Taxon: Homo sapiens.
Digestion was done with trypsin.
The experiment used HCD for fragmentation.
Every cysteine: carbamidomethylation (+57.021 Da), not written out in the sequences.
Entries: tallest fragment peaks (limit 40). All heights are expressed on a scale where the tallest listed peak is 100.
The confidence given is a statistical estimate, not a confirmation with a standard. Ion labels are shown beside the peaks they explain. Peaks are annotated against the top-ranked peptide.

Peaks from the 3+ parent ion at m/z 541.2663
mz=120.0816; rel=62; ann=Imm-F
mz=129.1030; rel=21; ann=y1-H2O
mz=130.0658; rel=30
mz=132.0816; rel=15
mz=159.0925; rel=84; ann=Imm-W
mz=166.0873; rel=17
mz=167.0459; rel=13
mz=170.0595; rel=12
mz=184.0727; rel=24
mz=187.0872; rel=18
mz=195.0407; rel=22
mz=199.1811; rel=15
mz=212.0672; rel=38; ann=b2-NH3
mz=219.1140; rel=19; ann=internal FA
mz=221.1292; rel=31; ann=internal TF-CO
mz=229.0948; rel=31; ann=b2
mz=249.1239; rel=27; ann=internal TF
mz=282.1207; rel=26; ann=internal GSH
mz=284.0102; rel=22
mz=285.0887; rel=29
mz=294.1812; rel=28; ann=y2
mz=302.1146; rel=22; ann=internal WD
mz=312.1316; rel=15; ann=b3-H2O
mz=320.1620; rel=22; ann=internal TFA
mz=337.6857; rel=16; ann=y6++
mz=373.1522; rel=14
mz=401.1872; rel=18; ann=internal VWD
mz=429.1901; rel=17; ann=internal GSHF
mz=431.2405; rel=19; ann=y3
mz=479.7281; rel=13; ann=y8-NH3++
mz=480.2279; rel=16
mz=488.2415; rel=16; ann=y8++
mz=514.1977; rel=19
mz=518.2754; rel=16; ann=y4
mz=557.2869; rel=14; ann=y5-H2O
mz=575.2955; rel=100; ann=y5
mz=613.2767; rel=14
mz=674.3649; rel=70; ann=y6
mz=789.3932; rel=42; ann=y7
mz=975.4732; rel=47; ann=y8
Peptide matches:
1. NNTFAVWDVGSHFK	99%
Molecular formula: C75H104N20O21; Precursor error: +5.3 ppm; Matched intensity: 74%; Species: Homo sapiens; Order taken from the database: T3-V6, F13-K14